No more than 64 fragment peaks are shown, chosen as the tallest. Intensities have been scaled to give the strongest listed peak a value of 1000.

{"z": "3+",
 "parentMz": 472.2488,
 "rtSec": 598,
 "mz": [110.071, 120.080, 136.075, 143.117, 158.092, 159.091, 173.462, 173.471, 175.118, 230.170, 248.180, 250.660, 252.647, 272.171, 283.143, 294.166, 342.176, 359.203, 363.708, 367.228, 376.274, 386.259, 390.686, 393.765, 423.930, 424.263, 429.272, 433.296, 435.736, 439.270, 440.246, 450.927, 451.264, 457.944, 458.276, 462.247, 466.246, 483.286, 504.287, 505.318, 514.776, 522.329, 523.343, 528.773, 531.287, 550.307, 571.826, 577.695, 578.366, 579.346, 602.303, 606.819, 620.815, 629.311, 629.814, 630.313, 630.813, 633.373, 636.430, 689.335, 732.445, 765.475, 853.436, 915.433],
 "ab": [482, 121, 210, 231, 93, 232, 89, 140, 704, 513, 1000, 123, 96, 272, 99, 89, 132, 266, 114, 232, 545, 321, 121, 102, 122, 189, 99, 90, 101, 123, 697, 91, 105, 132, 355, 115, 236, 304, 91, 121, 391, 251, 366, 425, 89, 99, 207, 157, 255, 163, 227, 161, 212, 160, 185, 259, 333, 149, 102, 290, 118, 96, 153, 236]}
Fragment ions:
158.09 → y1-NH3
159.09 → imm(W)
175.12 → y1
230.17 → cleaved tag
250.66 → b2^2+
342.18 → y3-NH3
359.20 → y3
363.71 → b4^2+
435.74 → b6^2+
466.25 → p-H2O^3+
483.29 → b2-NH3
528.77 → b7^2+
602.30 → y5
620.82 → b9^2+
689.34 → y6
853.44 → b6-NH3
915.43 → y8
Top hit: (tmt)-NRPESGWPSR - 99%
PTMs: a TMT 6/10/11-plex tag on the N-terminus | Molecular formula: C58[13C]4H96N19[15N]O18 | Monoisotopic mass: 1413.7316 Da | Precursor error: -5.0 ppm | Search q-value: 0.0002 | Protein match: Putative ATP-binding cassette (ABC) transporter protein (CTHT_0069560, G0SHC7) | Residues: 1408-1417 | Organism: Chaetomium thermophilum

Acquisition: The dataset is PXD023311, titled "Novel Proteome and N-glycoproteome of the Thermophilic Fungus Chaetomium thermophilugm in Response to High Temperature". This one is from Thermochaetoides thermophila. Recorded for this sample: strain: CGMCC 3.17990; material: mycelium; medium: CCM medium; time: 3 days growth; temperature: 30, 50 and 55 °C mixed in one TMT set; fraction: 10. Digested with trypsin. Instrument and fragmentation method: Q Exactive Plus, HCD.